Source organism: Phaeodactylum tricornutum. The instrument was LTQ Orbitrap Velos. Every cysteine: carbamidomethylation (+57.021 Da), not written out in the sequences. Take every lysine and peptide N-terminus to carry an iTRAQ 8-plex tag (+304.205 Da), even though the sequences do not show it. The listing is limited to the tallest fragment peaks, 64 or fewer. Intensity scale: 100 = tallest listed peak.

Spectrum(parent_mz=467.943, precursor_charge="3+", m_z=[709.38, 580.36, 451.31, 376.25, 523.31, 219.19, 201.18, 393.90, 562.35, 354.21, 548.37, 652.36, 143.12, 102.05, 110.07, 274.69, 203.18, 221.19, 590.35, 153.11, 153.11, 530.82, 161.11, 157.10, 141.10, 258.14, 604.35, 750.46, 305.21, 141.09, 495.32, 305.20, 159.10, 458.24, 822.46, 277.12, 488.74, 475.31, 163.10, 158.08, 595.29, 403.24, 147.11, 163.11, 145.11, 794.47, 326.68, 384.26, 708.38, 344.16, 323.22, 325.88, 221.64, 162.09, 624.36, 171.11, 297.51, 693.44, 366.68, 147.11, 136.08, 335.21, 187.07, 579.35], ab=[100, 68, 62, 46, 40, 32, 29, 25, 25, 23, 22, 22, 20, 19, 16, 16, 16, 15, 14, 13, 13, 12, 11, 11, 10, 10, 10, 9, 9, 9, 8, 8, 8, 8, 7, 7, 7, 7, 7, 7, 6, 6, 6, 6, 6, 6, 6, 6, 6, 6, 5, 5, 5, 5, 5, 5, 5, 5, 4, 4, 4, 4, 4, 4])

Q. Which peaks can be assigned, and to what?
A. 451.31: y(1) +K | 580.36: y(2) +E | 693.44: y(3) +I | 750.46: y(4) +G | 376.25: b(1) +A | 523.31: b(2) +F | 652.36: b(3) +E | 709.38: b(4) +G | 822.46: b(5) +I | 562.35: y(2)-H2O | 495.32: a(2) | 624.36: a(3) | 794.47: a(5) | 143.12: internal GI-CO | 171.11: internal GI | 187.07: internal EG | 277.12: internal FE | 102.05: imm E | 305.21: intact tag

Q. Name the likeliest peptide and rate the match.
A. AFEGIEK
P(correct): 99%

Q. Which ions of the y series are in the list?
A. y1, y2, y3 and y4.

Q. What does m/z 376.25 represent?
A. That's b(1) at m/z 376.25, in other words the first residue (A), charge 1+.

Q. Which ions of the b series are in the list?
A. b1, b2, b3, b4 and b5.